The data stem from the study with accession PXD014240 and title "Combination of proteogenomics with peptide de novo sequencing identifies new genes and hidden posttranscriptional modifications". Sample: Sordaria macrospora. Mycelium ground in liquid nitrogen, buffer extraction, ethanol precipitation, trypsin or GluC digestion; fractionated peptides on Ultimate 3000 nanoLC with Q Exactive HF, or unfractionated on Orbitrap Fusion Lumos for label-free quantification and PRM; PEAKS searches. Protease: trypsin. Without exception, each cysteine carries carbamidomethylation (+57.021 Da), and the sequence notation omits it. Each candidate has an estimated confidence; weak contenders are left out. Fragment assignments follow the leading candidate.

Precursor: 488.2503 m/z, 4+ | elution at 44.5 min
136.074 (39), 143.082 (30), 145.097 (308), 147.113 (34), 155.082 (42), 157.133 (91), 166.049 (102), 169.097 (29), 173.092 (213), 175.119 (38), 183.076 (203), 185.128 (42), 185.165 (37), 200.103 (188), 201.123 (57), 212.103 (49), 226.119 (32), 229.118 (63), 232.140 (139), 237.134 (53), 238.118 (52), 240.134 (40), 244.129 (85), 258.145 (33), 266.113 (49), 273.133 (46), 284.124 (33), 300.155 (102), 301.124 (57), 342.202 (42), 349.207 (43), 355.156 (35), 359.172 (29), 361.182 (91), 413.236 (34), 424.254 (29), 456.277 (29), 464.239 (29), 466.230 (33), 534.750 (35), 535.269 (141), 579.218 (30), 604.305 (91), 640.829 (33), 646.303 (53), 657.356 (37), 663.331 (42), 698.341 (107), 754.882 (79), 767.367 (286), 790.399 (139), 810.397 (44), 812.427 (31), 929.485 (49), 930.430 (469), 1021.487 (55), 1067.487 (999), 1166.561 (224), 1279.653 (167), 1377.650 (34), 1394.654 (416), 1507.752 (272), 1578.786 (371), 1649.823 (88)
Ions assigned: 136.074 (imm Y), 143.082 (internal-AA), 145.097 (internal-TA-CO), 155.082 (internal-TA-H2O), 157.133 (internal-AL-CO), 173.092 (internal-TA), 175.119 (y1), 183.076 (b2-NH3), 185.128 (internal-AL), 200.103 (b2), 201.123 (internal-LD-CO), 229.118 (internal-LD), 232.140 (y2), 237.134 (internal-VH), 244.129 (internal-DK), 284.124 (b3-NH3), 300.155 (internal-ALD), 342.202 (internal-LDL), 361.182 (y3), 413.236 (internal-ALDL), 579.218 (internal-HYYD), 604.305 (y5), 767.367 (y6), 930.430 (y7), 1067.487 (y8), 1166.561 (y9), 1377.650 (y11-NH3), 1507.752 (y12), 1578.786 (y13), 1649.823 (y14)
Suggested sequence: AQTAALDLVHYYDKEGR (0.99)
PTMs: none; Calculated monoisotopic mass: 1948.9643 Da; Precursor error: +4.0 ppm; Explained intensity: 68%; Backbone bonds with an ion: 12 of 16; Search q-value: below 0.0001
Likely interfering peptide: LGSIAPNFQADTTK (3+, m/z 488.26): 147.113 (y1), 258.145 (b3), 349.207 (y3), 535.269 (y5), 663.331 (y6), 810.397 (y7), 1021.487 (y9)